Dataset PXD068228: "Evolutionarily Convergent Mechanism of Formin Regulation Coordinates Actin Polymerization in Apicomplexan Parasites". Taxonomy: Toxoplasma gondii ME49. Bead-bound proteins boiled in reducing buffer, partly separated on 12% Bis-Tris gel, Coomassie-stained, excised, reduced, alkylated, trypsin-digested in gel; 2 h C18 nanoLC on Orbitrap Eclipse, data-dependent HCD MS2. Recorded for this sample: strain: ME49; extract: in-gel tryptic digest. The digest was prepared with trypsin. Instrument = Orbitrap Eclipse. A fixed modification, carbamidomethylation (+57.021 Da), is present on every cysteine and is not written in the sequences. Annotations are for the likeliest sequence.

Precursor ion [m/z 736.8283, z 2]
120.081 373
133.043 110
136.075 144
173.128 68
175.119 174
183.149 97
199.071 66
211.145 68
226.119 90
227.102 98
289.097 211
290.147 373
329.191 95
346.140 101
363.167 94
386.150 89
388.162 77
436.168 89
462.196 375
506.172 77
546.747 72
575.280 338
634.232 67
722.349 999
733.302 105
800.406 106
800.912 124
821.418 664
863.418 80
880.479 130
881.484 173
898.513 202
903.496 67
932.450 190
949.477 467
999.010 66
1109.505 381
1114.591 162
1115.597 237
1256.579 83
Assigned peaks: 175.119 y1 +R; 290.147 y2 +D; 462.196 y4 +GD; 575.280 y5 +L; 722.349 y6 +F; 821.418 y7 +V; 949.477 y8 +Q; 1109.505 y9 +C; 1256.579 y10 +F; 932.450 y8-NH3; 546.747 y9-NH3²⁺; 199.071 b2-H2O; 346.140 b3-H2O; 506.172 b4-H2O; 634.232 b5-H2O; 733.302 b6-H2O; 289.097 internal-CQ; 436.168 internal-FCQ; 120.081 Imm-F; 133.043 Imm-C(cam)
Match: ESFCQVFLGDDR
Estimated confidence: near certain, 99%
Also possible: none
Modified residues: only the fixed ones
Intensity explained: 70%
Cleavages seen: 9 of 11
Precursor neutral mass: 1471.642 Da